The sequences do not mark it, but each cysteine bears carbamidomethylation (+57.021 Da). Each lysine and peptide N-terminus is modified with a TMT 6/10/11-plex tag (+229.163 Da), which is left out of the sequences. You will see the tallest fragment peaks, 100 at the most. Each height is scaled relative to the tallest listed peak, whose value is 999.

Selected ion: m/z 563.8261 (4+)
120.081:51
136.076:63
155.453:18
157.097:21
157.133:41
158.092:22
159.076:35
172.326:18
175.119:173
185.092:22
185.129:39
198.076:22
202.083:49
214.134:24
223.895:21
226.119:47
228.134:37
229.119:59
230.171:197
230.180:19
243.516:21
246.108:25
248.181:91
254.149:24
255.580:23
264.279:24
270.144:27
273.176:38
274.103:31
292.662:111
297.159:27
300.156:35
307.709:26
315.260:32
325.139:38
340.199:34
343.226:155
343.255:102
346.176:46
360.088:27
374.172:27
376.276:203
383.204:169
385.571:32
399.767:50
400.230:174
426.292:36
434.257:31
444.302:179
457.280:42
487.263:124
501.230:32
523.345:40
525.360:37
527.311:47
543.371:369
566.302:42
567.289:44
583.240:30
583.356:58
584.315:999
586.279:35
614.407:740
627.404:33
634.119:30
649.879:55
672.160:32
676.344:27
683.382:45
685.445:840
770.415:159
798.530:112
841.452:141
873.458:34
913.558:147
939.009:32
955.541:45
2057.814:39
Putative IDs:
#1 ITVAALDASNLLASVPSPQR (0.99)
Calculated mass: 2251.2739 Da
Explained intensity: 75%
Backbone bonds with an ion: 14 of 19
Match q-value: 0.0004
From protein: Chondroitin sulfate proteoglycan 4 (CSPG4, Q6UVK1)
Taxon: Homo sapiens
Measured neutral mass: 2251.275 Da
Order taken from the database: A8-L12, P18-Q19
Annotation: int(PS-CO) (157.097); int(AL-CO) (157.133); y1-NH3+ (158.092); int(AS) (159.076); y1+ (175.119); int(PS) (185.092); int(AL) (185.129); int(SN) (202.083); int(PQ) (226.119); int(NL) (228.134); int(LD) (229.119); intact tag (230.171); int(DAS) (274.103); y5++ (292.662); int(ALD) (300.156); a1+ (315.260); b1+ (343.255); y3-NH3+ (383.204); y3+ (400.230); b2-H2O+ (426.292); b2+ (444.302); y4+ (487.263); b3-H2O+ (525.360); b3+ (543.371); y5-H2O+ (566.302); y5-NH3+ (567.289); y5+ (584.315); b4+ (614.407); y6+ (683.382); b5+ (685.445); y7+ (770.415); b6+ (798.530); y8+ (841.452); b7+ (913.558)

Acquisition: The material is from Homo sapiens. Experimental condition: material: lung tissue; clinical group: never-smoker lung adenocarcinoma without EGFR or ALK alteration; extract: tryptic peptides, high-pH reversed-phase fraction, global proteome; fraction: 22. For digestion, trypsin was used. Note that the data were acquired on Q Exactive with HCD fragmentation.